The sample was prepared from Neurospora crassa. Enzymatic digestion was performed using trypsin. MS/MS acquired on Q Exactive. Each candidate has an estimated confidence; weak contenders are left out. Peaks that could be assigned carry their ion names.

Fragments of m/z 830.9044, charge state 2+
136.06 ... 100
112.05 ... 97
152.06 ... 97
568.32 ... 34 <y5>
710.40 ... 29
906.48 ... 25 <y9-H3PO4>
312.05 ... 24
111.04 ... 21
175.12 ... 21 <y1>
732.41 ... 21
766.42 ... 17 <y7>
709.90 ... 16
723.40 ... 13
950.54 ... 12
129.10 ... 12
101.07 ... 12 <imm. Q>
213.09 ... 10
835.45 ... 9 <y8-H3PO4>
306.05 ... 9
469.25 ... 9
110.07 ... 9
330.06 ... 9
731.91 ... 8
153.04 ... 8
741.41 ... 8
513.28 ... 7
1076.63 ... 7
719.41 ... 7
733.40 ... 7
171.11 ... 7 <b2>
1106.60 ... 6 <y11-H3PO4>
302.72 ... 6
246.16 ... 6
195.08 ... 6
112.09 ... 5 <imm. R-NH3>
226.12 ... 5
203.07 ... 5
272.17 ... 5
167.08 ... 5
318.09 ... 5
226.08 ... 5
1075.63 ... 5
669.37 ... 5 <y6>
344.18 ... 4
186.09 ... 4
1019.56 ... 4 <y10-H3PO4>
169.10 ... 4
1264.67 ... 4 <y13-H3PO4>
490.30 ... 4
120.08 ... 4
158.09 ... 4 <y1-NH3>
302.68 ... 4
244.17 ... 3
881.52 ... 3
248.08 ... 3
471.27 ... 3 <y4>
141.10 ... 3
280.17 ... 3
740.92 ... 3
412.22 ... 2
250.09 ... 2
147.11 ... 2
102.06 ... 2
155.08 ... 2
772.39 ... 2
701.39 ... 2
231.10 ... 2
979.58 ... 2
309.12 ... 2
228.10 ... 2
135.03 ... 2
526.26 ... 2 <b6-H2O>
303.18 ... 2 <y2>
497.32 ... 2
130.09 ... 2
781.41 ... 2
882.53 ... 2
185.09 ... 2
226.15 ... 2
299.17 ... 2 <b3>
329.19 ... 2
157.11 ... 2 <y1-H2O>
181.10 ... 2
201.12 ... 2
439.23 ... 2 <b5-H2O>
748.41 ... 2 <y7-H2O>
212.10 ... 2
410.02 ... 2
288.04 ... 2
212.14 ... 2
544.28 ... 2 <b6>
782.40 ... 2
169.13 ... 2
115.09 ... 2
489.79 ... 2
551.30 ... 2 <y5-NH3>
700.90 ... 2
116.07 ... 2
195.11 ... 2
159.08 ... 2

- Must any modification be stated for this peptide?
  Yes. Modification entry: phosphorylation on S9.

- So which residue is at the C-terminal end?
  Arginine [R].

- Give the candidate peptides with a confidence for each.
  LGQGTSIAS[+79.9663]PTPPAQR
Conf.: almost certain, 99%

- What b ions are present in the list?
  b2, b3 and b6.

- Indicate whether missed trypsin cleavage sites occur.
  No site was missed.